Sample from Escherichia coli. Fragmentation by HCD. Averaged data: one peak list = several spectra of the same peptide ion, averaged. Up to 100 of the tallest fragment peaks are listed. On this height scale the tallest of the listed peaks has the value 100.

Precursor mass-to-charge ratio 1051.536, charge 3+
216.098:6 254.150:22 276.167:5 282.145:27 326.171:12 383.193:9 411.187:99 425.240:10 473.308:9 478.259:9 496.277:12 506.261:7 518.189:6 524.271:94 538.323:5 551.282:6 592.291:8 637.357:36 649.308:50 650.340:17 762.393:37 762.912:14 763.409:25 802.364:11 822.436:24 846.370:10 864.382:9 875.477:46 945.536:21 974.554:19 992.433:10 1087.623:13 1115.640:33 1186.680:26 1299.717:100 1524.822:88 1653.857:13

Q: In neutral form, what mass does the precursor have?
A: 3151.586 Da, the result of (m/z minus 1.00728) times 3.

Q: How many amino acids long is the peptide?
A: The peptide is 29 residues long.

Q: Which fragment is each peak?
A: 276.167 is y2 +TR, 592.291 is y5 +NAM, 649.308 is y6 +G, 762.393 is y7 +I, 875.477 is y8 +I, 974.554 is y9 +V, 1087.623 is y10 +L, 1299.717 is y12 +PD, 1524.822 is y14 +PQ, 762.912 is y14^2, 1653.857 is y15 +E, 282.145 is b3 +Q(pyro)GI, 411.187 is b4 +E, 524.271 is b5 +L, 637.357 is b6 +I, 822.436 is b8 +QG, 506.261 is b5-H2O, 254.150 is a3, 383.193 is a4, 496.277 is a5, 216.098 is SQ internal, 326.171 is PDL internal, 425.240 is PDLV internal, 538.323 is PDLVI internal, 551.282 is PQPDL internal, 763.409 is y14^2 M+1

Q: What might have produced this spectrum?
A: {"Q(pyro)GIELIQGYDASQLEPQPDLVIIGNAMTR": 0.99}

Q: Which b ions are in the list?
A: b3, b4, b5, b6 and b8.

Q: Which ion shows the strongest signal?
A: The annotation at m/z 1299.717 is y12, which stands for the last 12 residues (PDLVIIGNAMTR), charge 1+.

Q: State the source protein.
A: UDP-N-acetylmuramate--L-alanyl-gamma-D-glutamyl-meso-2,6-diaminoheptandioate ligase (mpl, P37773), residues 45 to 73.

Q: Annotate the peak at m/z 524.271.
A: At m/z 524.271: b5, corresponding to the first 5 residues (QGIEL), charge 1+.